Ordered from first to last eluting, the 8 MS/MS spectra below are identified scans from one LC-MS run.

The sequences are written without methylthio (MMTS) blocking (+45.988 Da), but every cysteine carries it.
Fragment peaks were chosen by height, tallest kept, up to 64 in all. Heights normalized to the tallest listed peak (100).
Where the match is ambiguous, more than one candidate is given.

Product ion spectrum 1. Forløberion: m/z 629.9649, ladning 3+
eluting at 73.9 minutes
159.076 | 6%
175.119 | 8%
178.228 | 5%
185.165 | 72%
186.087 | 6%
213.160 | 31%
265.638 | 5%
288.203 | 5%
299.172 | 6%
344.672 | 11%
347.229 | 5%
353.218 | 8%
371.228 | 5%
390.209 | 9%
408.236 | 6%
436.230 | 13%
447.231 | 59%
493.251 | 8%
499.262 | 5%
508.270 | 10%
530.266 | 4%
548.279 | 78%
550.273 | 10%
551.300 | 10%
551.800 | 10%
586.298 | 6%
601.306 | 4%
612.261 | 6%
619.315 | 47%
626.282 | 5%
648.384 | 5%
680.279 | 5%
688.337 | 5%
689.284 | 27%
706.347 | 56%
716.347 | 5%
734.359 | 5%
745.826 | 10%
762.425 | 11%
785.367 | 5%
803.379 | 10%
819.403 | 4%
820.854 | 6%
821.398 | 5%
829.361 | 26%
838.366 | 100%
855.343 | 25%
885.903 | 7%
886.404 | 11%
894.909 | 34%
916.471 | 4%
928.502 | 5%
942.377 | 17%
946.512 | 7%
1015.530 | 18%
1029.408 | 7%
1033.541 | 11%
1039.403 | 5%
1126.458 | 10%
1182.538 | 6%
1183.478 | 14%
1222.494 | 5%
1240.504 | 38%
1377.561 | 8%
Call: VLGQLHGGPSSCSATGTNR
How sure: near certain
Lower-ranked matches: nothing close
Mods: only the fixed ones
Elemental formula: C75H126N26O27S2
Precursor error: +0.1 ppm
Stretches of unproven order: G3-Q4, T17-N18
What each peak is:
- 159.076: int SA
- 175.119: y1
- 185.165: a2
- 186.087: int GQ
- 213.160: b2
- 265.638: y5-H2O 2+
- 299.172: int LGQ
- 344.672: y7-H2O 2+
- 390.209: y3
- 436.230: int GQLH
- 447.231: y4
- 508.270: b11-H2O 2+
- 530.266: y5-H2O
- 548.279: y5
- 601.306: y6-H2O
- 619.315: y6
- 626.282: b13-H2O 2+
- 648.384: b6
- 680.279: y14-H2O 2+
- 688.337: y7-H2O
- 689.284: y14 2+
- 706.347: y7
- 745.826: y15 2+
- 762.425: b8
- 829.361: y17-H2O 2+
- 838.366: y17 2+
- 855.343: y8
- 885.903: y18-H2O 2+
- 886.404: y18-H2O 2+ isotope
- 894.909: y18 2+
- 928.502: b10-H2O
- 942.377: y9
- 946.512: b10
- 1015.530: b11-H2O
- 1029.408: y10
- 1033.541: b11
- 1126.458: y11
- 1182.538: b12
- 1183.478: y12
- 1222.494: y13-H2O
- 1240.504: y13
- 1377.561: y14

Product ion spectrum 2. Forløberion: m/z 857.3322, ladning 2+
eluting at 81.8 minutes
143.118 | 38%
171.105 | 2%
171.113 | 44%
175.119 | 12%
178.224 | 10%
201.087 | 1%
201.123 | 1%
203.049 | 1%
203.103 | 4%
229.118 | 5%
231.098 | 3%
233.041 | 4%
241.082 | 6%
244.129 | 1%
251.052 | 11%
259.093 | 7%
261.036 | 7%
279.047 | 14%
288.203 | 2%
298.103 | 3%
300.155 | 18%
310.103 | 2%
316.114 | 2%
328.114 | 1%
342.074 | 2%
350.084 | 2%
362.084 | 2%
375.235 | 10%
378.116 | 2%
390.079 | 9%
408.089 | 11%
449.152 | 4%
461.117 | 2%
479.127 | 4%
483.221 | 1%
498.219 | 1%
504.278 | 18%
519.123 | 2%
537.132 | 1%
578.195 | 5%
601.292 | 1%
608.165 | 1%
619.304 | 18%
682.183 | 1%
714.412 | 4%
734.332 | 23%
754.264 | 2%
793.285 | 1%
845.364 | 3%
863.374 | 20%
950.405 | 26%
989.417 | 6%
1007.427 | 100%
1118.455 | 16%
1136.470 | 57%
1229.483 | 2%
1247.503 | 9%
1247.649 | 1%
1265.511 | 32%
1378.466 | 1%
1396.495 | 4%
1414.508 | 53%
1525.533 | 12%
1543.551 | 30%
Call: AVECEEGSEDDESLR
How sure: near certain
Lower-ranked matches: nothing close
Mods: only the fixed ones
Elemental formula: C65H104N18O32S2
Precursor error: -0.4 ppm
Stretches of unproven order: A1-V2
What each peak is:
- 143.118: a2
- 171.113: b2
- 175.119: y1
- 201.123: int SL
- 229.118: int VE
- 231.098: int EE-CO
- 241.082: int EE-H2O
- 251.052: int EC-CO
- 259.093: int EE
- 261.036: int EC-H2O
- 279.047: int EC
- 288.203: y2
- 298.103: int EEG-H2O
- 300.155: b3
- 316.114: int EEG
- 375.235: y3
- 378.116: int VEC
- 390.079: int ECE-H2O
- 408.089: int ECE
- 449.152: b4
- 504.278: y4
- 537.132: int ECEE
- 578.195: b5
- 601.292: y5-H2O
- 619.304: y5
- 734.332: y6
- 845.364: y7-H2O
- 863.374: y7
- 950.405: y8
- 989.417: y9-H2O
- 1007.427: y9
- 1118.455: y10-H2O
- 1136.470: y10
- 1247.503: y11-H2O
- 1265.511: y11
- 1396.495: y12-H2O
- 1414.508: y12
- 1525.533: y13-H2O
- 1543.551: y13

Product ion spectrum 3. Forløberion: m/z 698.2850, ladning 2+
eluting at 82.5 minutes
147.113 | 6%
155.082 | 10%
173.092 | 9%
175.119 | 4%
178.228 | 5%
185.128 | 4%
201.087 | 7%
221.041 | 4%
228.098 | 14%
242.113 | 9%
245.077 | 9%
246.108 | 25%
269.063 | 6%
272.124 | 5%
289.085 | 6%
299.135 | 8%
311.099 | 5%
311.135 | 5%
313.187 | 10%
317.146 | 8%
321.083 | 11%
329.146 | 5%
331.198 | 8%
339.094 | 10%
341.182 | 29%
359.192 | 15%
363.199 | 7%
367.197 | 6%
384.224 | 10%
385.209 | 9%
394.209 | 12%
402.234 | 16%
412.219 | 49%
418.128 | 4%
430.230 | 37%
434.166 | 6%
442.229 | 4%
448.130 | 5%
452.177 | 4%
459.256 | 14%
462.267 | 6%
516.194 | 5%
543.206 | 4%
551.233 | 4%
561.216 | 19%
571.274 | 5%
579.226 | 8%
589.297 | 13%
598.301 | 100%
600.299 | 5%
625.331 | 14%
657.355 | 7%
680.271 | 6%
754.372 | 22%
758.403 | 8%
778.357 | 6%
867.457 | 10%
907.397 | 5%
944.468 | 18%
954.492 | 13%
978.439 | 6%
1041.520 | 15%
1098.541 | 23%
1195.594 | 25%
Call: (+42.01)-MDEAETDATENK
How sure: very likely
Lower-ranked matches: nothing close
Mods: acetylation on the N-terminus
Elemental formula: C54H86N14O27S
Precursor error: +3.4 ppm
Stretches of unproven order: M1-D2, T6-N11
What each peak is:
- 147.113: y1
- 289.085: b2
- 418.128: b3
- 778.357: y7
- 907.397: y8
- 978.439: y9
Probable second peptide in the scan: AEPGSSLEYVSTR [z=2] - y1 175.119, b2 201.087, y3 363.199, y4 462.267, y5 625.331, y6 754.372, y7 867.457, y8 954.492, y9 1041.520, y10 1098.541, y11 1195.594

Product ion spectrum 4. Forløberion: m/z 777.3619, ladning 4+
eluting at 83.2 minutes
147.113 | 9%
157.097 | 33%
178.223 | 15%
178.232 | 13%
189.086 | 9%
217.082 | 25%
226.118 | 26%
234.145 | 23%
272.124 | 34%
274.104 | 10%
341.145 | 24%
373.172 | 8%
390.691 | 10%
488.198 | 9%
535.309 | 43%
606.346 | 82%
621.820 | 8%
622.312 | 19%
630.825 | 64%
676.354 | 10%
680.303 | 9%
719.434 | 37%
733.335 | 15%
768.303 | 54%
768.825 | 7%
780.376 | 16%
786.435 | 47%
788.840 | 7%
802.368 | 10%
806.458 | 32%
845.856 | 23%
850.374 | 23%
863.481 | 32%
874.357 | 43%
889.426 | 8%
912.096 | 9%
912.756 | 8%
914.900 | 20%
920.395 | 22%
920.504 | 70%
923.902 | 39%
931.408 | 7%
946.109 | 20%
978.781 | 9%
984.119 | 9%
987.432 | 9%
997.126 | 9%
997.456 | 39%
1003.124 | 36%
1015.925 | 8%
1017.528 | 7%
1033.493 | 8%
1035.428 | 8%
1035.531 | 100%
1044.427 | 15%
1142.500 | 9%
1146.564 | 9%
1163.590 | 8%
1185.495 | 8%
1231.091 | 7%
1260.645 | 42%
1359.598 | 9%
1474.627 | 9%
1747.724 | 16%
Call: VGDTDGTGNLDGKKEDEDPQDGGSLASTLSK
How sure: near certain
Lower-ranked matches: nothing close
Mods: none
Elemental formula: C125H204N36O56
Precursor error: -1.2 ppm
Stretches of unproven order: G6-T7, G8-D18, S27-L29
What each peak is:
- 147.113: y1
- 157.097: b2
- 189.086: int ST
- 217.082: int DT
- 226.118: int PQ
- 234.145: y2
- 272.124: b3
- 274.104: int GDT
- 341.145: int DPQ
- 373.172: b4
- 488.198: b5
- 535.309: y5
- 606.346: y6
- 621.820: y13-H2O 2+
- 622.312: y13-NH3 2+
- 630.825: y13 2+
- 719.434: y7
- 806.458: y8
- 863.481: y9
- 912.096: y27 3+
- 914.900: b18-H2O 2+
- 920.504: y10
- 923.902: b18 2+
- 984.119: y29 3+
- 1003.124: y30 3+
- 1017.528: y11-H2O
- 1035.531: y11
- 1146.564: y12-NH3
- 1163.590: y12
- 1185.495: b24-H2O 2+
- 1231.091: y24 2+
- 1260.645: y13

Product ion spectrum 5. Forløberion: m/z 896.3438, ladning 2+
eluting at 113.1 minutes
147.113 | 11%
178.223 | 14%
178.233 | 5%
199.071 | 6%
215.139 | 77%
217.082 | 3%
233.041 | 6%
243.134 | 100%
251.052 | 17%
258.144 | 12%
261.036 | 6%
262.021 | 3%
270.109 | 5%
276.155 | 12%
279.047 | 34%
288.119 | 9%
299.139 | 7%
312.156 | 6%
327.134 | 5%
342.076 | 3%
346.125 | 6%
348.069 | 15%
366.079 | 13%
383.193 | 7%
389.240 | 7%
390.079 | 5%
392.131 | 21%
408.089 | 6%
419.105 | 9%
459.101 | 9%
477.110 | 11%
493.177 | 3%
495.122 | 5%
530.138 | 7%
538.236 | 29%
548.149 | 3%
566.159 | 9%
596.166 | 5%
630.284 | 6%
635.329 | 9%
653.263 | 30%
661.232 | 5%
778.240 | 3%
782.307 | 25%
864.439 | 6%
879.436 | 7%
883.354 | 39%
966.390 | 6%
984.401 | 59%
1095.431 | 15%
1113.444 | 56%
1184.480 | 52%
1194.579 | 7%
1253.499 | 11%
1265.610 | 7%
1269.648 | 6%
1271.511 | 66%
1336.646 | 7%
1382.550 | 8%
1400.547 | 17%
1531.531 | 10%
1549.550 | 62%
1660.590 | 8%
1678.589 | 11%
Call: IECESAETTEDCIEK
How sure: near certain
Lower-ranked matches: nothing close
Mods: only the fixed ones
Elemental formula: C69H114N16O31S4
Precursor error: +0.7 ppm
Stretches of unproven order: none
What each peak is:
- 147.113: y1
- 199.071: int ES-H2O
- 215.139: a2
- 217.082: int ES
- 243.134: b2
- 251.052: int EC-CO
- 258.144: y2-H2O
- 261.036: int EC-H2O
- 270.109: int ESA-H2O
- 276.155: y2
- 279.047: int EC
- 288.119: int ESA
- 346.125: int TED
- 348.069: int CES-H2O
- 366.079: int CES
- 389.240: y3
- 390.079: int ECE-H2O
- 392.131: b3
- 408.089: int ECE
- 495.122: int ECES
- 538.236: y4
- 653.263: y5
- 661.232: b6-H2O
- 782.307: y6
- 883.354: y7
- 966.390: y8-H2O
- 984.401: y8
- 1095.431: y9-H2O
- 1113.444: y9
- 1184.480: y10
- 1253.499: y11-H2O
- 1271.511: y11
- 1382.550: y12-H2O
- 1400.547: y12
- 1531.531: y13-H2O
- 1549.550: y13
- 1660.590: y14-H2O
- 1678.589: y14

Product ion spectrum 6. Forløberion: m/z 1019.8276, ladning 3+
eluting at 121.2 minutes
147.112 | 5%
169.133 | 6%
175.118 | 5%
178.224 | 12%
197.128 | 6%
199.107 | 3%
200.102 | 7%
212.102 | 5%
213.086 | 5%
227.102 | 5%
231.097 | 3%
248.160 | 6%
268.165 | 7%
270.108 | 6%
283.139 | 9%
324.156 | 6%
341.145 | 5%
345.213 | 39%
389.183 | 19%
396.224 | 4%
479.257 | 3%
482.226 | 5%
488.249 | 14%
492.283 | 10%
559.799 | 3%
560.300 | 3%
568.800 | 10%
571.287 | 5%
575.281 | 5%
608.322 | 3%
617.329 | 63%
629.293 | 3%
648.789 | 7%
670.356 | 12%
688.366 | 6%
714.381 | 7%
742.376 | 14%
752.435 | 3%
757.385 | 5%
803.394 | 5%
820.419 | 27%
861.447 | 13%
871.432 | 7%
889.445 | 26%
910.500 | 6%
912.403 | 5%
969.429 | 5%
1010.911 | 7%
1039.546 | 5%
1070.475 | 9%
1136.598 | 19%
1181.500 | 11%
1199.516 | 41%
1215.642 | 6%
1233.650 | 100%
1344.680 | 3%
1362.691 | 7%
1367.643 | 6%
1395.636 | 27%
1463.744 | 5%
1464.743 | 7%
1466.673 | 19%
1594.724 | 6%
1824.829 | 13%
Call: GTETSQVEHTEPVAQTEPPEGTFLFPTK
How sure: near certain
Lower-ranked matches: nothing close
Mods: none
Elemental formula: C135H205N33O48
Precursor error: -0.2 ppm
Stretches of unproven order: G1-H9, G21-T22, F23-L24
What each peak is:
- 147.112: y1
- 169.133: int PV-CO
- 197.128: int PV
- 199.107: int PT
- 200.102: int AQ
- 213.086: int TE-H2O
- 227.102: int EP
- 231.097: int TE
- 248.160: y2
- 268.165: int PVA
- 270.108: b3-H2O
- 324.156: int EPP
- 345.213: y3
- 396.224: int PVAQ
- 482.226: int PPEGT
- 492.283: y4
- 559.799: y10-H2O 2+
- 560.300: y10-H2O 2+ isotope
- 568.800: y10 2+
- 608.322: y11-H2O 2+
- 617.329: y11 2+
- 629.293: int PPEGTF
- 648.789: b12 2+
- 752.435: y6
- 910.500: y8
- 969.429: b9
- 1039.546: y9
- 1070.475: b10
- 1136.598: y10
- 1181.500: b11-H2O
- 1199.516: b11
- 1215.642: y11-H2O
- 1233.650: y11
- 1344.680: y12-H2O
- 1362.691: y12
- 1367.643: a13
- 1395.636: b13
- 1463.744: y13
- 1464.743: y13 isotope
- 1466.673: b14
- 1594.724: b15
- 1824.829: b17

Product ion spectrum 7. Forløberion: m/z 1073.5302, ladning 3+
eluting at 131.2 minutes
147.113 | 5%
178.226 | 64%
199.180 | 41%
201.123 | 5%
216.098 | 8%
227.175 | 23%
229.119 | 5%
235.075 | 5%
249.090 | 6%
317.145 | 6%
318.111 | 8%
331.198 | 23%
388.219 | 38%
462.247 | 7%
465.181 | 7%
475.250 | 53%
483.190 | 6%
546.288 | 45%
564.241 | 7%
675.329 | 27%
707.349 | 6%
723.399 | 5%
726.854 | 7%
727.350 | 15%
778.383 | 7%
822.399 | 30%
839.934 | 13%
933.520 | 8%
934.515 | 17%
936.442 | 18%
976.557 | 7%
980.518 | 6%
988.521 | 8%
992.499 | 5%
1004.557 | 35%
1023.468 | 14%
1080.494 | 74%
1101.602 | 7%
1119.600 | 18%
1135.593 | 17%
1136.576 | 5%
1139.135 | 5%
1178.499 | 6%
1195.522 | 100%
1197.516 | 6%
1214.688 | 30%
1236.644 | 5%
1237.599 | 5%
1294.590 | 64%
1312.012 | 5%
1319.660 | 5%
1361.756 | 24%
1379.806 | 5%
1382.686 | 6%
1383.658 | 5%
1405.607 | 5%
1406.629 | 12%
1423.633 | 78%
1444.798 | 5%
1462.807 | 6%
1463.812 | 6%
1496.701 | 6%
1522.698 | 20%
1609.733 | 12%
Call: LISQTGPVHAPIFTM(+15.99)SVEVDGSNFEASGPSK
How sure: near certain
Lower-ranked matches: nothing close
Mods: oxidation on M15
Elemental formula: C141H220N36O48S
Precursor error: +2.7 ppm
Stretches of unproven order: S3-H9, P29-S30
What each peak is:
- 147.113: y1
- 199.180: a2
- 201.123: int IS
- 216.098: int SQ
- 227.175: b2
- 229.119: int VE
- 235.075: int M(+15.99)S
- 249.090: int TM(+15.99)
- 317.145: int SQT
- 331.198: y3
- 388.219: y4
- 475.250: y5
- 483.190: int FTM(+15.99)S
- 546.288: y6
- 675.329: y7
- 723.399: b14-NH3 2+
- 822.399: y8
- 839.934: b16-H2O 2+
- 933.520: b9
- 936.442: y9
- 976.557: a10
- 1004.557: b10
- 1023.468: y10
- 1080.494: y11
- 1101.602: b11
- 1178.499: y12-NH3
- 1195.522: y12
- 1214.688: b12
- 1294.590: y13
- 1361.756: b13
- 1423.633: y14
- 1444.798: b14-H2O
- 1462.807: b14
- 1463.812: b14 isotope
- 1496.701: y29 2+
- 1522.698: y15
- 1609.733: y16

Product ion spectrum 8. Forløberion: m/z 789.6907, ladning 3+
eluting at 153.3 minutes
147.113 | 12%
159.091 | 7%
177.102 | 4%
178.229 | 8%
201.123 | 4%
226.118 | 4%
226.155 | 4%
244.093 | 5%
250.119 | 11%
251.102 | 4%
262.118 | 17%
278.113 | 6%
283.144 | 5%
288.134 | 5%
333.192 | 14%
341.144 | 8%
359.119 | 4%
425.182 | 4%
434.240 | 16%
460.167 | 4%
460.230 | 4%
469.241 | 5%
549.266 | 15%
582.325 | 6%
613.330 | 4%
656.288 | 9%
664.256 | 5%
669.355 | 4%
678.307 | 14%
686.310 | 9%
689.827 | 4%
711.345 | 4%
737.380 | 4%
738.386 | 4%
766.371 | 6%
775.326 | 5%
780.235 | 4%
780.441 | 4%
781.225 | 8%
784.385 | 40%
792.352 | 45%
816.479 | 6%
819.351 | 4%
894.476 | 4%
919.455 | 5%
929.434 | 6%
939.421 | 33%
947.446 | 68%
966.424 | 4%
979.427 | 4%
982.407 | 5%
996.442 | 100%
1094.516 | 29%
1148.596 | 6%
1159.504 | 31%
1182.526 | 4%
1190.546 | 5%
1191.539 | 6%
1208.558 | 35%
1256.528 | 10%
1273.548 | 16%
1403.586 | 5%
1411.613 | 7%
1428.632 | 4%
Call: KPGADLSDYFNYGFNEDTWK
How sure: near certain
Lower-ranked matches: nothing close
Mods: none
Elemental formula: C109H147N25O35
Precursor error: +0.5 ppm
Stretches of unproven order: K1-P2, G3-D5
What each peak is:
- 147.113: y1
- 159.091: imm. W
- 201.123: int LS
- 226.118: b5-H2O 2+
- 226.155: b2
- 244.093: int NE
- 250.119: int NY-CO
- 262.118: int FN
- 278.113: int NY
- 288.134: int TW
- 333.192: y2
- 341.144: int PGAD
- 359.119: int NED
- 425.182: int YFN
- 434.240: y3
- 460.167: int NEDT
- 469.241: b5
- 549.266: y4
- 582.325: b6
- 669.355: b7
- 678.307: y5
- 686.310: b12 2+
- 766.371: b8-H2O
- 775.326: y6-NH3
- 784.385: b8
- 792.352: y6
- 919.455: a9
- 929.434: b9-H2O
- 939.421: y7
- 947.446: b9
- 996.442: y8
- 1094.516: b10
- 1159.504: y9
- 1190.546: b11-H2O
- 1191.539: b11-NH3
- 1208.558: b11
- 1256.528: y10-NH3
- 1273.548: y10
- 1403.586: y11-NH3
- 1411.613: b13-NH3
- 1428.632: b13

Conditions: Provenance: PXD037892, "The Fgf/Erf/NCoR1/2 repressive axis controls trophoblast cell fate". Sample origin: Mus musculus. The sample: strain: TSGFP trophoblast stem cell line; material: trophoblast stem cells; genotype: Tbl1x-3xFlag overexpression; treatment: PD0325901; dose: 3 µM; extract: anti-FLAG co-immunoprecipitation of nuclear extract, on-bead digest; method: Orbitrap Fusion Lumos. Protease for the digest: trypsin. Fragmentation mode: HCD.